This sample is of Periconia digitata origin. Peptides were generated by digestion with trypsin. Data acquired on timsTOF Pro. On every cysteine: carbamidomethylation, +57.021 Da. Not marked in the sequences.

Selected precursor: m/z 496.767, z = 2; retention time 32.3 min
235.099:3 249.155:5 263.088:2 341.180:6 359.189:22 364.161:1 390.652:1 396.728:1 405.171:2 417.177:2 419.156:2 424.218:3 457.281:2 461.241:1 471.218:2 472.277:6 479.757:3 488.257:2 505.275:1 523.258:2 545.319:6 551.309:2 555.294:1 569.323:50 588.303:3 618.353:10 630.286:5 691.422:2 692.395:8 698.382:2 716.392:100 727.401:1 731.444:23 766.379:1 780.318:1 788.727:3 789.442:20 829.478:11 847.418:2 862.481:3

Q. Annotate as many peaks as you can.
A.
359.189 y3
472.277 y4
569.323 y5
716.392 y6
829.478 y7
424.218 b3
341.180 y3-H2O
551.309 y5-H2O
698.382 y6-H2O
249.155 a2
488.257 prec-NH3++

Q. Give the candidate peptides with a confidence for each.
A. YLFPLPDK
ID confidence: 0.99

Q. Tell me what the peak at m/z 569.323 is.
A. It is y5 at m/z 569.323: the last 5 residues (PLPDK), charge 1+.

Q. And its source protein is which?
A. ATPase AAA-type core domain-containing protein (PDIGIT_LOCUS15033, A0A9W4UWV2), residues 346 to 353.